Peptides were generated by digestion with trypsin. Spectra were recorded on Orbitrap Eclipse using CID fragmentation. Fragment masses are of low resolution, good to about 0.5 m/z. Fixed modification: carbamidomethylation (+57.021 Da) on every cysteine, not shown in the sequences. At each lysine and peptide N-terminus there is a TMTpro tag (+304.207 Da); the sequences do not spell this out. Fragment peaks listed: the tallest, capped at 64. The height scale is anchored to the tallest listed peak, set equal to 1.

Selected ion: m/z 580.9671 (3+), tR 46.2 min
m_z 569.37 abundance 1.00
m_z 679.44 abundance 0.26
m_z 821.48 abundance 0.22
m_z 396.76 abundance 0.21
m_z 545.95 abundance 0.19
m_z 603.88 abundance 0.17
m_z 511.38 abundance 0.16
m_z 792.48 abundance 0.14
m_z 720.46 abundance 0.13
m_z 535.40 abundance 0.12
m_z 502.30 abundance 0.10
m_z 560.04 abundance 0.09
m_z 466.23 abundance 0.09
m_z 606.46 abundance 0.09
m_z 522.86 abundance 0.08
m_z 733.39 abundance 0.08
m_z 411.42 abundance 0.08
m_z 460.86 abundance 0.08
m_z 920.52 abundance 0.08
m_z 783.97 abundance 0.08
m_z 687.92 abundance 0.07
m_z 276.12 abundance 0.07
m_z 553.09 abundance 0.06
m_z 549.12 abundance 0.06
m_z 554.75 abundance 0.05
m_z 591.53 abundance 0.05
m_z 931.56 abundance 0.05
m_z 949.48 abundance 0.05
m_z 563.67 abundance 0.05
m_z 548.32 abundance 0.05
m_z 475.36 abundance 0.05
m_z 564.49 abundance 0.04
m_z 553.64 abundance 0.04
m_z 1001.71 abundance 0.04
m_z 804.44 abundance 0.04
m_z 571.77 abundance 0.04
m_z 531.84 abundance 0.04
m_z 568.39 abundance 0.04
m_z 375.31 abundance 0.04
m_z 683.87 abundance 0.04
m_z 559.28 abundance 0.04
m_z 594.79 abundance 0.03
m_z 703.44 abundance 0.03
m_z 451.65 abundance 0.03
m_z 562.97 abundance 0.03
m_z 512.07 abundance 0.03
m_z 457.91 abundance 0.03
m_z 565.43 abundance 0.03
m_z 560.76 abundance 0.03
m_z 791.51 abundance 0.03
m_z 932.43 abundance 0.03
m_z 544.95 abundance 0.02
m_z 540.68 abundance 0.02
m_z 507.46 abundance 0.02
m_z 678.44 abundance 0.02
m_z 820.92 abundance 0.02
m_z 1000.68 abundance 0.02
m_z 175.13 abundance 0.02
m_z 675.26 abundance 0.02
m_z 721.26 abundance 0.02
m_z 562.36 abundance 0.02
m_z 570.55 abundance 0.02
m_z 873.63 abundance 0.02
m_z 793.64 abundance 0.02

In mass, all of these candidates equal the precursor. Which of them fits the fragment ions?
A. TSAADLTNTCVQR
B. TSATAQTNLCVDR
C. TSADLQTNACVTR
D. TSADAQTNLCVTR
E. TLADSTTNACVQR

Option C. Count the b and y ions that match: 4 for A, 3 for B, 15 for C, 7 for D and 5 for E.

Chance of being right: 99%
Identified fragments: y1 175.13 | y2 276.12 | y3 375.31 | b5^2+ 396.76 | y7^2+ 411.42 | b6^2+ 460.86 | y8-H2O^2+ 466.23 | b7-H2O^2+ 502.30 | b7^2+ 511.38 | y9-H2O^2+ 522.86 | y9^2+ 531.84 | y4 535.40 | b8^2+ 568.39 | b9^2+ 603.88 | y5 606.46 | b4 679.44 | b10^2+ 683.87 | y6 720.46 | b11^2+ 733.39 | b12^2+ 783.97 | b5 792.48 | b5 iso1 793.64 | y7 821.48 | b6 920.52 | y8 949.48